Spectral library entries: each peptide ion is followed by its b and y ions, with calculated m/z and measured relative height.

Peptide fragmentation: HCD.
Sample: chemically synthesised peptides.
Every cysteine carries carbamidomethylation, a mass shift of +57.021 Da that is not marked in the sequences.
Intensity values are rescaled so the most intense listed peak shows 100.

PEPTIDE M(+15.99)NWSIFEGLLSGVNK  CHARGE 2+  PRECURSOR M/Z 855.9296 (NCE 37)
1449.774 = 5% [y13+];
1263.694 = 23% [y12+];
1176.662 = 15% [y11+];
1063.578 = 48% [y10+];
916.510 = 27% [y9+];
787.467 = 40% [y8+];
730.446 = 9% [y7+];
617.362 = 37% [y6+];
535.197 = 7% [b4+];
504.278 = 75% [y5+];
448.165 = 79% [b3+];
417.246 = 41% [y4+];
360.224 = 11% [y3+];
262.086 = 100% [b2+];
261.156 = 55% [y2+];
147.113 = 12% [y1+]

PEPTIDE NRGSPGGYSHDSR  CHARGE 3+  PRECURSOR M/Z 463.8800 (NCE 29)
876.396 = 16% [b9+];
789.364 = 29% [b8+];
764.332 = 9% [y6+];
626.300 = 100% [b7+];
601.269 = 64% [y5+];
569.279 = 11% [b6+];
564.745 = 43% [b11++];
514.237 = 49% [y4+];
415.205 = 39% [b4+];
377.178 = 32% [y3+];
301.138 = 63% [y5++];
285.143 = 9% [b6++];
262.151 = 69% [y2+];
257.622 = 37% [y4++];
175.119 = 16% [y1+]

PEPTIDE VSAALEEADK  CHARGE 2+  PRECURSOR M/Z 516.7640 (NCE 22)
933.452 = 56% [y9+];
886.415 = 2% [b9+];
846.420 = 100% [y8+];
775.383 = 45% [y7+];
771.388 = 1% [b8+];
704.346 = 50% [y6+];
700.351 = 2% [b7+];
591.262 = 36% [y5+];
571.309 = 3% [b6+];
467.230 = 11% [y9++];
462.219 = 9% [y4+];
442.266 = 10% [b5+];
423.714 = 17% [y8++];
388.195 = 1% [y7++];
352.677 = 2% [y6++];
333.177 = 4% [y3+];
329.182 = 21% [b4+];
262.140 = 4% [y2+];
258.145 = 14% [b3+];
187.108 = 68% [b2+];
147.113 = 3% [y1+]

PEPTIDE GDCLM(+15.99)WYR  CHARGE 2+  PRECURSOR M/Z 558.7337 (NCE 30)
944.412 = 20% [y6+];
784.381 = 50% [y5+];
671.297 = 100% [y4+];
593.206 = 5% [b5+];
530.223 = 1% [y7++];
524.262 = 87% [y3+];
472.710 = 26% [y6++];
446.170 = 7% [b4+];
392.694 = 3% [y5++];
338.182 = 40% [y2+];
336.152 = 1% [y4++];
333.086 = 54% [b3+];
175.119 = 31% [y1+];
173.056 = 15% [b2+]

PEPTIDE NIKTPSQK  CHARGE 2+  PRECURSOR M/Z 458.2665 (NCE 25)
801.483 = 3% [y7+];
769.420 = 7% [b7+];
688.399 = 100% [y6+];
641.362 = 1% [b6+];
560.304 = 41% [y5+];
459.256 = 26% [y4+];
457.277 = 10% [b4+];
401.245 = 14% [y7++];
362.203 = 4% [y3+];
356.229 = 3% [b3+];
344.703 = 14% [y6++];
275.171 = 2% [y2+];
228.134 = 27% [b2+];
147.113 = 13% [y1+]

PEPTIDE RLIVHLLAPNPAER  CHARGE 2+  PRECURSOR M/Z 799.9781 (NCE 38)
1442.848 = 11% [y13+];
1424.837 = 13% [b13+];
1329.764 = 8% [y12+];
1216.680 = 7% [y11+];
1127.705 = 24% [b10+];
1117.611 = 23% [y10+];
980.552 = 28% [y9+];
916.609 = 16% [b8+];
867.468 = 17% [y8+];
845.572 = 16% [b7+];
754.384 = 20% [y7+];
683.347 = 18% [y6+];
619.404 = 10% [b5+];
564.356 = 14% [b10++];
482.345 = 7% [b4+];
472.251 = 15% [y4+];
458.808 = 8% [b8++];
423.290 = 10% [b7++];
175.119 = 100% [y1+]

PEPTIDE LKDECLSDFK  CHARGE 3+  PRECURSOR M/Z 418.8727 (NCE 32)
1013.424 = 5% [y8+];
898.398 = 2% [y7+];
769.355 = 4% [y6+];
759.371 = 1% [b6+];
646.286 = 14% [b5+];
609.324 = 15% [y5+];
571.263 = 6% [y9++];
496.240 = 58% [y4+];
486.256 = 5% [b4+];
481.218 = 1% [b8++];
409.208 = 14% [y3+];
357.213 = 8% [b3+];
323.647 = 3% [b5++];
305.166 = 1% [y5++];
294.181 = 100% [y2+];
248.624 = 1% [y4++];
243.632 = 1% [b4++];
242.186 = 8% [b2+];
147.113 = 38% [y1+]

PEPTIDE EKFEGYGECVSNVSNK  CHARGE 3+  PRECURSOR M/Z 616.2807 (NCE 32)
1313.579 = 1% [y12+];
1199.504 = 1% [b10+];
1100.435 = 7% [b9+];
1093.494 = 3% [y10+];
1036.473 = 2% [y9+];
940.405 = 11% [b8+];
907.430 = 22% [y8+];
859.396 = 1% [y15++];
811.362 = 6% [b7+];
795.349 = 1% [y14++];
754.341 = 5% [b6+];
747.400 = 35% [y7+];
657.293 = 1% [y12++];
648.331 = 100% [y6+];
643.772 = 1% [b11++];
628.782 = 1% [y11++];
591.277 = 3% [b5+];
561.299 = 19% [y5+];
550.721 = 2% [b9++];
547.251 = 1% [y10++];
534.256 = 5% [b4+];
470.706 = 2% [b8++];
454.219 = 7% [y8++];
447.256 = 16% [y4+];
405.213 = 5% [b3+];
374.203 = 2% [y7++];
348.188 = 40% [y3+];
324.669 = 2% [y6++];
281.153 = 1% [y5++];
261.156 = 14% [y2+];
258.145 = 12% [b2+];
147.113 = 7% [y1+];
131.081 = 1% [y2++]

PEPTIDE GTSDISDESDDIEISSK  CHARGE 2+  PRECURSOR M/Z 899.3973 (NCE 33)
1552.686 = 2% [y14+];
1437.659 = 11% [y13+];
1324.575 = 100% [y12+];
1237.543 = 37% [y11+];
1122.516 = 24% [y10+];
993.474 = 40% [y9+];
906.441 = 14% [y8+];
805.321 = 3% [b8+];
791.415 = 15% [y7+];
719.333 = 1% [y13++];
676.388 = 17% [y6+];
676.278 = 2% [b7+];
563.304 = 38% [y5+];
561.251 = 5% [b6+];
474.219 = 22% [b5+];
434.261 = 41% [y4+];
361.135 = 65% [b4+];
321.177 = 58% [y3+];
246.108 = 2% [b3+];
234.145 = 15% [y2+];
159.076 = 28% [b2+]